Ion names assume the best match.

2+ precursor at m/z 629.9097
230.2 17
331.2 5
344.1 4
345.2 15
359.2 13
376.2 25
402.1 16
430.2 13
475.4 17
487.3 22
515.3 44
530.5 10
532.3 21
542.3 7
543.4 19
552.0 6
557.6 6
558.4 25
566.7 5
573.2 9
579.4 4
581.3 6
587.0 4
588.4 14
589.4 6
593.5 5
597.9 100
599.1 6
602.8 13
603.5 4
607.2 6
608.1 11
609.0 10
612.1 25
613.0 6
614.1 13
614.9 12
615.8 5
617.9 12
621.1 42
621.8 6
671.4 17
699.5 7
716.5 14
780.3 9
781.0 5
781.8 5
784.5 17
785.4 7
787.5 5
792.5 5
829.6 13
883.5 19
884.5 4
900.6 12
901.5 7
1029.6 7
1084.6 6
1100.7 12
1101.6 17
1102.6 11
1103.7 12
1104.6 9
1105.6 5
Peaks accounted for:
y1+	376.2
y2+	475.4
y3+	588.4
y4+	716.5
y5+	829.6
y6+	900.6
b1+	359.2
b2+	430.2
b3+	543.4
b4+	671.4
b5+	784.5
b6+	883.5
y4-NH3+	699.5
a1+	331.2
a2+	402.1
a3+	515.3
precursor-H2O++	621.1
y3+ isotope	589.4
b5+ isotope	785.4
b6+ isotope	884.5
y6+ isotope	901.5
Candidates:
- [+229.1629]-EALQLVK[+229.1629] (high, 99%)
Modified residues: a TMT 6/10/11-plex tag on the N-terminus and a TMT 6/10/11-plex tag on K7
Calculated mass: 1257.8062 Da
Backbone bonds with an ion: 6 of 6
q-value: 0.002

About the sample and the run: Derived from Mus musculus. Peptides were generated by digestion with trypsin. Acquisition: CID on Orbitrap Fusion Lumos. Fragment tolerance: 0.5 m/z.